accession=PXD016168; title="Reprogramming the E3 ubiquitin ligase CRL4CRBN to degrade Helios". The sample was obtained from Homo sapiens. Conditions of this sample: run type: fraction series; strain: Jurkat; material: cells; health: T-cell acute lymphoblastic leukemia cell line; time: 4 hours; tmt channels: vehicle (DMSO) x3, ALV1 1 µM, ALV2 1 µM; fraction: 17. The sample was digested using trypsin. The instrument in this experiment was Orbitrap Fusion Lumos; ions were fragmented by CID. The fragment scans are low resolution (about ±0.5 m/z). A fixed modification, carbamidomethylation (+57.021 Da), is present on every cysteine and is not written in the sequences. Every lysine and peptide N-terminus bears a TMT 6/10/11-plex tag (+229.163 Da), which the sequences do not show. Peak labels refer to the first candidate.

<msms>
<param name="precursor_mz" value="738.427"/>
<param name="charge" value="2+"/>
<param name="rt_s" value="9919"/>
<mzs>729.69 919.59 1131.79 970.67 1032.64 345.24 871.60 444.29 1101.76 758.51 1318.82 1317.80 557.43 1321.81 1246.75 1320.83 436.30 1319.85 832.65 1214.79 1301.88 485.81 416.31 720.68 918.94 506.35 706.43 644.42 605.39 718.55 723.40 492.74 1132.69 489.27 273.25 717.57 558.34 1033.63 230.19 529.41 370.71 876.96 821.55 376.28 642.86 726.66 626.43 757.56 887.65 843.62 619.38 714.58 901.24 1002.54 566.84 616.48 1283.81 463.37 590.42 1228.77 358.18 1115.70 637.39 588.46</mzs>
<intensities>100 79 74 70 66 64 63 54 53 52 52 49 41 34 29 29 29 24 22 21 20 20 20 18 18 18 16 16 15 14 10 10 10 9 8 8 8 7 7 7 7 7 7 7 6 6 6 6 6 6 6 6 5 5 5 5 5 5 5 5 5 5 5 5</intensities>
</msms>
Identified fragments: 506.35 y4; 605.39 y5; 718.55 y6; 832.65 y7; 919.59 y8; 1032.64 y9; 1131.79 y10; 345.24 b1; 444.29 b2; 557.43 b3; 644.42 b4; 758.51 b5; 871.60 b6; 970.67 b7; 1101.76 b8; 1214.79 b9; 1301.88 b10; 489.27 y4-NH3; 588.46 y5-NH3; 626.43 b4-H2O; 1283.81 b10-H2O; 416.31 a2; 529.41 a3; 616.48 a4; 843.62 a6; 729.69 precursor-H2O++; 558.34 b3 isotope; 1033.63 y9 isotope; 1132.69 y10 isotope
Match: DVLSNLVMISR (0.99)
Mods: only the fixed ones; Molecular formula: C61[13C]4H115N16[15N]O19S; Monoisotopic mass: 1474.8380 Da; Explained intensity: 67%; Backbone bonds with an ion: 10 of 10; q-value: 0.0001; Protein match: Breast cancer type 2 susceptibility protein (BRCA2, P51587); Position in protein: 777-787; Species: Homo sapiens; Order not fixed by the main ion series: none